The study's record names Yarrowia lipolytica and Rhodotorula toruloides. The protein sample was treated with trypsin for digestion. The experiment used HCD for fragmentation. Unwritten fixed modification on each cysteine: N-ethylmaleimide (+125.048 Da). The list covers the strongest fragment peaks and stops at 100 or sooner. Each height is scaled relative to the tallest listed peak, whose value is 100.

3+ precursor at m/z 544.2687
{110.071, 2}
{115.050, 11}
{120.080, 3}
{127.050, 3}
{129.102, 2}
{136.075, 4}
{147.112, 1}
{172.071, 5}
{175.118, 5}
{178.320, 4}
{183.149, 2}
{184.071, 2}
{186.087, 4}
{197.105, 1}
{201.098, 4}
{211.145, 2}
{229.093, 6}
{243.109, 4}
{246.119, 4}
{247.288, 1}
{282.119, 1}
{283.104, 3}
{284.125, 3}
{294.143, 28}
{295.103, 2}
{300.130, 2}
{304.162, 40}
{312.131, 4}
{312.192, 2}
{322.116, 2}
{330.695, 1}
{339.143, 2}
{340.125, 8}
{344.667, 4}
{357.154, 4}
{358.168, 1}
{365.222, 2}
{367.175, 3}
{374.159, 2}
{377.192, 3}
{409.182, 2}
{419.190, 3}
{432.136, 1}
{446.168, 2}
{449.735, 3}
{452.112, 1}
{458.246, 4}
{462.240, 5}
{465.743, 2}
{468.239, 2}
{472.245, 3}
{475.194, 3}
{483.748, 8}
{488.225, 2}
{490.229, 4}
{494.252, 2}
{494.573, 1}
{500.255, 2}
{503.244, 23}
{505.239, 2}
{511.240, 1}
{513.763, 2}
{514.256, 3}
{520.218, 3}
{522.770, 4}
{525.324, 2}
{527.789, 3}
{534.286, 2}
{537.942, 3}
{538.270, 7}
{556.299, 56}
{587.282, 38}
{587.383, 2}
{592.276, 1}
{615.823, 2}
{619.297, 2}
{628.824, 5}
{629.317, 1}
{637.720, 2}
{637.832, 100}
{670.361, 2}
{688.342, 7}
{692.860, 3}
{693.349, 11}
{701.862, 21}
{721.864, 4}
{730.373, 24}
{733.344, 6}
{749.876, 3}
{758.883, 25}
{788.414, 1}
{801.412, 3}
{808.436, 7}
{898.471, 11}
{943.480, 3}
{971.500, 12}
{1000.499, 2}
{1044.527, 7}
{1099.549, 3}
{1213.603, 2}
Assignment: GGGGQYGRPLTPADER (prob. 0.99)
Modified residues: none
Elemental formula: C68H107N23O24
Calculated monoisotopic mass: 1629.7859 Da
Error: -1.0 ppm
Share of listed intensity explained: 76%
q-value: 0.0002
Marked peaks: y11 2+ 637.832, y10 2+ 556.299, y2 304.162, y5 587.282, y5 2+ 294.143, y14 2+ 758.883, y13 2+ 730.373, y12 2+ 701.862, y8 898.471, b2 115.050, y12-NH3 2+ 693.349, b5-NH3 340.125, precursor-H2O 3+ 538.270, b11 1044.527, b8 733.344, b4 229.093, b3 172.071, y1 175.118, y11-H2O 2+ 628.824, b5 357.154, y4 490.229, a4 201.098, b11 2+ 522.770, internal-GQ 186.087, y6 2+ 344.667, internal-GGQ 243.109, y13-NH3 2+ 721.864, immonium Y 136.075, y9 2+ 527.789, y8 2+ 449.735, b10 943.480, b6 520.218, b10 2+ 472.245, y3 419.190, y12-H2O 2+ 692.860, b11-NH3 2+ 514.256, y14-H2O 2+ 749.876, internal-YGR 377.192, b8 2+ 367.175, internal-PAD 284.125, y7 801.412, internal-PL-CO 183.149, internal-GGGQ 300.130, b11-H2O 2+ 513.763, internal-PLT 312.192, b5-H2O 339.143, internal-PL 211.145, y11-NH3 2+ 629.317, b8-H2O 2+ 358.168